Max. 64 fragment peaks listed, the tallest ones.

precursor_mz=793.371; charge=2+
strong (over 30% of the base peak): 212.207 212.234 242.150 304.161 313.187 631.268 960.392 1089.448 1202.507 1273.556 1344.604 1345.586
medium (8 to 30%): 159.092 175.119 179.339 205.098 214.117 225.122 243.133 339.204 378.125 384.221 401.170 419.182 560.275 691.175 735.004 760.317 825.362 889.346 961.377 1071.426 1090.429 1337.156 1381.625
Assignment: LQAALEAEEPDDER 0.99
Modified residues: none | Elemental formula: C65H104N18O28 | Theoretical neutral mass: 1584.7267 Da | Explained intensity: 65% | Bond coverage: 11 of 13 | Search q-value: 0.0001 | Protein match: Heterogeneous nuclear ribonucleoprotein U-like protein 1 (HNRNPUL1, Q9BUJ2) | Stretches of unproven order: L1-Q2, P10-D11
Peak labels:
- 175.119: y(1)
- 225.122: b(2)-NH3
- 242.150: b(2)
- 243.133: internal-LE
- 304.161: y(2)
- 313.187: b(3)
- 384.221: b(4)
- 401.170: y(3)-H2O
- 419.182: y(3)
- 631.268: y(5)
- 760.317: y(6)
- 889.346: y(7)
- 960.392: y(8)
- 1071.426: y(9)-H2O
- 1089.448: y(9)
- 1202.507: y(10)
- 1273.556: y(11)
- 1344.604: y(12)

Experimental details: The sample was obtained from Homo sapiens. Experimental condition: material: cells; extract: streptavidin pull-down of biotinylated proteins. The proteins had been digested by trypsin. For these measurements the instrument was Q Exactive HF. Fragment m/z values are singly charged equivalents where a charge could be assigned, and as recorded otherwise.